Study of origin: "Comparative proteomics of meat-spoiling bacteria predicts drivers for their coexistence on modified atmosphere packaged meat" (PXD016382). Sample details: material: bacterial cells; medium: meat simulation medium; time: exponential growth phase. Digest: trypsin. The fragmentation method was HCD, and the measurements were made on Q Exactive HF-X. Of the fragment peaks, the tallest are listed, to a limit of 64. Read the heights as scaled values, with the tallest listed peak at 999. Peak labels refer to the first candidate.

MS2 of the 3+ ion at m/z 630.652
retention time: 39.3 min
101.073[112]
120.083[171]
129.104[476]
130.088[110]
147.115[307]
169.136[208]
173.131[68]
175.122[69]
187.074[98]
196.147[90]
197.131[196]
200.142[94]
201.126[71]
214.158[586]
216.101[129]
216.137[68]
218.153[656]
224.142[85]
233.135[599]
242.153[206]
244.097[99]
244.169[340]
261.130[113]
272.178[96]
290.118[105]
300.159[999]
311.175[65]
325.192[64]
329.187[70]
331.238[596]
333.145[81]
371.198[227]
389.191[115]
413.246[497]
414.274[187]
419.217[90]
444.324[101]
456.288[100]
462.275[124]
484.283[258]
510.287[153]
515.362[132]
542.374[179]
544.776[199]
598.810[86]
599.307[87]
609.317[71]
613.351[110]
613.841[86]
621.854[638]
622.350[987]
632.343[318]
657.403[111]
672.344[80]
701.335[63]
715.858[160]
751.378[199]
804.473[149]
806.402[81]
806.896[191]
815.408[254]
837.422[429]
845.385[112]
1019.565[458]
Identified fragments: y1 +R at 175.122, y4 +VTS at 462.275, y7 +PYD at 837.422, y7^2+ at 419.217, y11^2+ at 598.810, y12^2+ +F at 672.344, y13^2+ +S at 715.858, y14^2+ +A at 751.378, y15^2+ +Q at 815.408, b2 +M(+15.99)I at 261.130, b3 +Q at 389.191, y15-H2O^2+ at 806.402, y15-NH3^2+ at 806.896, b2-CH4SO at 197.131, b3-CH4SO at 325.192, a2 at 233.135, precursor-CH4SO^3+ at 609.317, immonium Q at 101.073, immonium F at 120.083, y11^2+ isotope at 599.307
Peptide candidates: {"M(+15.99)IQASFGSSKPYDVTSR": "almost certain, 99%"}
Mods: oxidation on M1 | Molecular formula: C81H128N22O28S | Explained intensity: 23% | Cleavages seen: 8 of 16 | Observed mass: 1888.934 Da